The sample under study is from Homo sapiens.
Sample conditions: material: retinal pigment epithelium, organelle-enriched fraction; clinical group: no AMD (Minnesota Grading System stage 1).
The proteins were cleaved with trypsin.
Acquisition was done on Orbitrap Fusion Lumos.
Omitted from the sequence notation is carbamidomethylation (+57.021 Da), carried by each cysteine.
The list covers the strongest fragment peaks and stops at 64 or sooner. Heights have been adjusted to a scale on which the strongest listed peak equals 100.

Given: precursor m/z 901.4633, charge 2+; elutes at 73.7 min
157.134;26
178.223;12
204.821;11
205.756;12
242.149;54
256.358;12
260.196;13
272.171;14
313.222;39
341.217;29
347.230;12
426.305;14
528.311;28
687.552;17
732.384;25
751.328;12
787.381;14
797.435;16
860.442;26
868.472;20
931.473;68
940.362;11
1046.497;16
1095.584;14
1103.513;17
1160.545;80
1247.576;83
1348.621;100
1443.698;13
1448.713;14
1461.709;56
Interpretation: AIGVLTSGGDAQGMNAAVR[+14.0157]
Match confidence: likely, 75%
Neutral mass: 1800.912 Da
Annotation: 157.134 -> a2, 242.149 -> b3, 313.222 -> a4, 341.217 -> b4, 732.384 -> y7, 860.442 -> y8, 931.473 -> y9, 1046.497 -> y10, 1103.513 -> y11, 1160.545 -> y12, 1247.576 -> y13, 1348.621 -> y14, 1443.698 -> b16, 1461.709 -> y15